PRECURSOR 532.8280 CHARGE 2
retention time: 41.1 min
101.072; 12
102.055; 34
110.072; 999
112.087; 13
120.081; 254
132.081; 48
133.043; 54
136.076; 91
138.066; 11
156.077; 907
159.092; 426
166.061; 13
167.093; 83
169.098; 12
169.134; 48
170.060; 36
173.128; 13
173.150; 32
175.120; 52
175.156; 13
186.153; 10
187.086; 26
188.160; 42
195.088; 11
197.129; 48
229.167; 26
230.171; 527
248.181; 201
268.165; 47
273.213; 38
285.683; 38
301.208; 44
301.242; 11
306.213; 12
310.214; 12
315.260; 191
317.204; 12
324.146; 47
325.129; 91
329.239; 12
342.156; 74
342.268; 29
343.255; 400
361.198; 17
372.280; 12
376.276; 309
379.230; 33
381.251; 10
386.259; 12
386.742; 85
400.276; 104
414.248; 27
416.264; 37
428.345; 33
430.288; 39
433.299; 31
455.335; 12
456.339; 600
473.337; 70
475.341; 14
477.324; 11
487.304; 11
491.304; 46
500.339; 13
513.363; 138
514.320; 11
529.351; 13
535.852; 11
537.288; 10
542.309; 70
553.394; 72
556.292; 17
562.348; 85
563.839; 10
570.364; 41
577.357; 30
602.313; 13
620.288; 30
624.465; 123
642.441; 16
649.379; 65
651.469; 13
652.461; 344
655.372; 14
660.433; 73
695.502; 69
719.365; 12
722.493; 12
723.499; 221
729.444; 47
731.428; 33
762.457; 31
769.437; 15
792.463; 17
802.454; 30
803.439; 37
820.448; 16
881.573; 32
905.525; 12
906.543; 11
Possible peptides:
#1 (tmt)-ILPVAWH	0.95
Modified residues: a TMT 6/10/11-plex tag on the N-terminus | Elemental formula: C50[13C]4H82N11[15N]O10 | Precursor mass error: +3.1 ppm | Bonds covered: 6 of 6 | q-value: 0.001 | Protein match: Lactadherin (MFGE8, Q08431) | Taxon: Homo sapiens | Precursor neutral mass: 1063.641 Da | Residues whose order the peaks leave open: none
Marked peaks: 156.08 = y1 +H; 342.16 = y2 +W; 343.26 = b1 +(tmt)-I; 456.34 = b2 +L; 553.39 = b3 +P; 652.46 = b4 +V; 723.50 = b5 +A; 138.07 = y1-H2O; 324.15 = y2-H2O; 315.26 = a1; 428.35 = a2; 624.47 = a4; 695.50 = a5; 169.13 = int PV-CO; 197.13 = int PV; 268.17 = int PVA; 310.21 = int LPV; 381.25 = int LPVA; 110.07 = immonium H; 159.09 = immonium W; 230.17 = tag ion

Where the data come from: The sample is from Homo sapiens. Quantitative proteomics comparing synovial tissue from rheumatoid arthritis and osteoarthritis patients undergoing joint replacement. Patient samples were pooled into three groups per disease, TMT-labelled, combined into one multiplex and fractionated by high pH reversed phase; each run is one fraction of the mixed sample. The digesting enzyme was trypsin. Fragmentation by HCD; spectra measured on Q Exactive.